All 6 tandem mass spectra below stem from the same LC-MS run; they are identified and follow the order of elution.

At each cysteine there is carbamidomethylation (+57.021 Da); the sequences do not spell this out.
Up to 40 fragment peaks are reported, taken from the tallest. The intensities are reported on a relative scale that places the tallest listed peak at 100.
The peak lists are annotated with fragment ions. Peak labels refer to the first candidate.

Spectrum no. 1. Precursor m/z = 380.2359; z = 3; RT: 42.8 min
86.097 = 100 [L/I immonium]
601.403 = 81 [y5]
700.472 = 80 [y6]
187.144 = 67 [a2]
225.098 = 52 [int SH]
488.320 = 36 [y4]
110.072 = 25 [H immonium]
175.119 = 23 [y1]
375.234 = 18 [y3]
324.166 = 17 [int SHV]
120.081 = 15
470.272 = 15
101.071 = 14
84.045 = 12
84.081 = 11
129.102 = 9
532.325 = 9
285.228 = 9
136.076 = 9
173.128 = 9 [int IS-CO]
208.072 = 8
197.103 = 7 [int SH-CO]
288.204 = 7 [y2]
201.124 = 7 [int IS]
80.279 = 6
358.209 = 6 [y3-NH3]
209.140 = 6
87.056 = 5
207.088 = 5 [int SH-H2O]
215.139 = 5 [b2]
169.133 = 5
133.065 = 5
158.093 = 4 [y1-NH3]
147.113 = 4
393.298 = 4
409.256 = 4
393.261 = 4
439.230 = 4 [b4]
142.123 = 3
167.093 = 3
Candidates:
1. TISHVIISLR 99%
PTMs: none; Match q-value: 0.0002

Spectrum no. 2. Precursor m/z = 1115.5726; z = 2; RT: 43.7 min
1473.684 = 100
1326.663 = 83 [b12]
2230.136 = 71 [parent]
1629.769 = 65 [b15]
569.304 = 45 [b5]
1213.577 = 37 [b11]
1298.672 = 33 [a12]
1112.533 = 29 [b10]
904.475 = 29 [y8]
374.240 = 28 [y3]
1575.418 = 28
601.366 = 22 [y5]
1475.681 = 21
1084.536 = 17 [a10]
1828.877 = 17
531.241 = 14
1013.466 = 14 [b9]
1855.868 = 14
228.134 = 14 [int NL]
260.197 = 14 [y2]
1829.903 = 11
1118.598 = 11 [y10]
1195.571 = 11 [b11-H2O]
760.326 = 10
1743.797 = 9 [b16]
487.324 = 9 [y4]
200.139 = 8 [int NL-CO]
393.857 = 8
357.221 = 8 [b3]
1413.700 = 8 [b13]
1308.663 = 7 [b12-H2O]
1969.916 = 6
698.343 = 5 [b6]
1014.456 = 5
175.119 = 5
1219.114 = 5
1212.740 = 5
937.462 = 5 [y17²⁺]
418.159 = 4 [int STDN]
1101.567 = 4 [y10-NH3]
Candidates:
1. LSRPDENNSVTISTDNLNIK 99%
PTMs: none; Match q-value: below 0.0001

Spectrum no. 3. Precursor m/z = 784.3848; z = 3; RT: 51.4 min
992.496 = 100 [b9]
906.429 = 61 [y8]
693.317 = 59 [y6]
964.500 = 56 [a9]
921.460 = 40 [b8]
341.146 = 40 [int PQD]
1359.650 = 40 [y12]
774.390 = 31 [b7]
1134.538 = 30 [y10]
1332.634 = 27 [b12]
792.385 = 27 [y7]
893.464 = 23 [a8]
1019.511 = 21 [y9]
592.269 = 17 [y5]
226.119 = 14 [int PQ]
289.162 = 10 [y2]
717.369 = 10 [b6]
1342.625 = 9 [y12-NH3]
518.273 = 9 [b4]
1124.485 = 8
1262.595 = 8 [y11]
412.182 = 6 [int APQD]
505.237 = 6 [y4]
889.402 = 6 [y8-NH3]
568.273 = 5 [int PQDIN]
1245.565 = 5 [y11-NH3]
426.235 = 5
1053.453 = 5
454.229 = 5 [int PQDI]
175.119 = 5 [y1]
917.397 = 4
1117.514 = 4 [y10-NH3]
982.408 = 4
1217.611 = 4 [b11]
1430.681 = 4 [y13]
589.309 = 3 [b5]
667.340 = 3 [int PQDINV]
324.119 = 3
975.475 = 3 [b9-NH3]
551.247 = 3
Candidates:
1. VRFDAQGFAPQDINVTSSENR 99%
PTMs: none; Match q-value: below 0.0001

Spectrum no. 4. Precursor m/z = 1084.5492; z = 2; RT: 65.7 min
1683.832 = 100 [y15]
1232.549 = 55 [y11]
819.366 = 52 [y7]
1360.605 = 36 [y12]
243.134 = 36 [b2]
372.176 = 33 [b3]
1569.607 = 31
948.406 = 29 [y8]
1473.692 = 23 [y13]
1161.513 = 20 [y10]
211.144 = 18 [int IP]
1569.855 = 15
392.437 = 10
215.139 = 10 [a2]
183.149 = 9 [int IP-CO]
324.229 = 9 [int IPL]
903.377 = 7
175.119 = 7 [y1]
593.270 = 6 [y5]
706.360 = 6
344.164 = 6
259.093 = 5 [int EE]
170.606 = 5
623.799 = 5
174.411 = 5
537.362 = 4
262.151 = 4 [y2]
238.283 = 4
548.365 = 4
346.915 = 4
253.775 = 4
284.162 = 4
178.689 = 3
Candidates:
1. IEEIPLLQANVEPEAMESR 99%
PTMs: none; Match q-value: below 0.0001

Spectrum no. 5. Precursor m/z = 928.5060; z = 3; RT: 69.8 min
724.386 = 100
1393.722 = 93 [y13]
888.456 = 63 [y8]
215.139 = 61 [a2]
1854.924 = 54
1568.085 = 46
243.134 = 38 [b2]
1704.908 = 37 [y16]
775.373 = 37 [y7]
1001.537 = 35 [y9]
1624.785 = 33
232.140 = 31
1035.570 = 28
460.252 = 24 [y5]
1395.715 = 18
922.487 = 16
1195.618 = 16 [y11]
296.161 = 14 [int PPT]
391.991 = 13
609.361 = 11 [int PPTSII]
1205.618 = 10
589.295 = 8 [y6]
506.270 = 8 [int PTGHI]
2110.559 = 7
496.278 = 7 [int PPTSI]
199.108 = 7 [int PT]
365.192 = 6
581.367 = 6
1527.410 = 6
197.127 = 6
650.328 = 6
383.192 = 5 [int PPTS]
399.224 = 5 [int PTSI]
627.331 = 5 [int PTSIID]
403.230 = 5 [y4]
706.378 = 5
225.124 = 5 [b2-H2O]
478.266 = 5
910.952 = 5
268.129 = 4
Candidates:
1. EILPPTSIIDPTLPTGHIIWEGGAQK 90%
PTMs: none; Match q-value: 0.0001

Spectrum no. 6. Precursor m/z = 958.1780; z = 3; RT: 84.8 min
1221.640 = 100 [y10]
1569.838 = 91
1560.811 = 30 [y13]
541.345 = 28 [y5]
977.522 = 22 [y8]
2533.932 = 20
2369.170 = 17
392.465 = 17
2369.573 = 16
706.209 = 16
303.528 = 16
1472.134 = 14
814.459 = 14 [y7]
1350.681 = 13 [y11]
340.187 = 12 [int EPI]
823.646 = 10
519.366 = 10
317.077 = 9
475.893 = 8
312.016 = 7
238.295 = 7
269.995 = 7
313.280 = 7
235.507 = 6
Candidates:
1. ALLTAIELEQTEPIEPFYCLPLGVR 90%
PTMs: only the fixed ones; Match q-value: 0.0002

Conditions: The sample comes from Schistosoma mansoni. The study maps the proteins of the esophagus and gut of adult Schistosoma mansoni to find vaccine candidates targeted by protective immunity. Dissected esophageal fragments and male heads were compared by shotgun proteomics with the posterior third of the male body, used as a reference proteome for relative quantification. Conditions of this sample: material: esophageal fragment; time: adult, 45 days after mouse infection. Digest: trypsin.